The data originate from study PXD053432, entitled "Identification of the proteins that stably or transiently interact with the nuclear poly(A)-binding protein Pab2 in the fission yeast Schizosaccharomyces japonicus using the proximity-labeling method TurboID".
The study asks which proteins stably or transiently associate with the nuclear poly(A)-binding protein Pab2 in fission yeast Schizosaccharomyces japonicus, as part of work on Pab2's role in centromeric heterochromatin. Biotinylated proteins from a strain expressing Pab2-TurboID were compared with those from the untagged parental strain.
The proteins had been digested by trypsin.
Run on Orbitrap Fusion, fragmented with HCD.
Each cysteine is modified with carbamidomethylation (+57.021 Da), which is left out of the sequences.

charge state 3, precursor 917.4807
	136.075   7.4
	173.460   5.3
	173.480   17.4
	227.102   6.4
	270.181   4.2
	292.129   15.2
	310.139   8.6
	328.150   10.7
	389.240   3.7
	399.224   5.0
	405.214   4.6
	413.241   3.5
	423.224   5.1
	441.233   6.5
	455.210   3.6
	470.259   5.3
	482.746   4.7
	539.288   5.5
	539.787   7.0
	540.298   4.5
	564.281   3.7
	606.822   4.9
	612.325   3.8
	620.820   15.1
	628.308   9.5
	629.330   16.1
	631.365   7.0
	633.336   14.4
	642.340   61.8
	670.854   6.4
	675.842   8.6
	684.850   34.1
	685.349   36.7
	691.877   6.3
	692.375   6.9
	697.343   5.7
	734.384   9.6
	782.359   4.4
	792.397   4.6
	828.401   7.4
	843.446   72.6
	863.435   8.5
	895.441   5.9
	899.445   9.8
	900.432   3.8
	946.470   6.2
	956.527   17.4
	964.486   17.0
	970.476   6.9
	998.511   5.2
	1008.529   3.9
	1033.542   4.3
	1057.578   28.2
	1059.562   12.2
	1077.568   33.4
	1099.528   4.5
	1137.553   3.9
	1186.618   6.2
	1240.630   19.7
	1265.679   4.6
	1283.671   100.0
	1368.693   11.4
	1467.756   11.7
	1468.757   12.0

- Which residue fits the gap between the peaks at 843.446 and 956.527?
  That is a gap of 113.081, so it matches leucine or isoleucine (L/I) (residue mass 113.084).

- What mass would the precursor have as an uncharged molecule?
  2749.420 Da. Working: subtract the proton mass 1.00728 from the m/z, then multiply by 3.

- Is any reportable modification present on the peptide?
  None.

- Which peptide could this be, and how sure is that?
  LGVEAAGGHATIYQVPETLPDEILEK
How sure: 99%
Lower-ranked matches: none

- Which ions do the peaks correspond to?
  389.240: y3; 631.365: y5; 843.446: y7; 956.527: y8; 1057.578: y9; 1186.618: y10; 1283.671: y11; 642.340: y11++; 691.877: y12++; 270.181: b3; 399.224: b4; 470.259: b5; 792.397: b9; 863.435: b10; 964.486: b11; 482.746: b11++; 1077.568: b12; 539.288: b12++; 1240.630: b13; 620.820: b13++; 1368.693: b14; 684.850: b14++; 1467.756: b15; 734.384: b15++; 633.336: y11-H2O++; 946.470: b11-H2O; 1059.562: b12-H2O; 675.842: b14-H2O++; 227.102: int PE; 292.129: int YQ; 310.139: int PET-H2O; 328.150: int PET; 405.214: int IYQ; 441.233: int PETL; 455.210: int LPDE; 697.343: int PDEILE; 136.075: imm. Y; 539.787: b12++ iso1; 685.349: b14++ iso1; 692.375: y12++ iso1; 1468.757: b15 iso1

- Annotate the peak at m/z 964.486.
  m/z 964.486 corresponds to b11, i.e. the first 11 residues (LGVEAAGGHAT), charge 1+.

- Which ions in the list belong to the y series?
  y3, y5, y7, y8, y9, y10, y11 and y12.

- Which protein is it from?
  Ubiquitinated histone-like protein Uhp1 (obr1, B6K0X9), residues 83 to 108.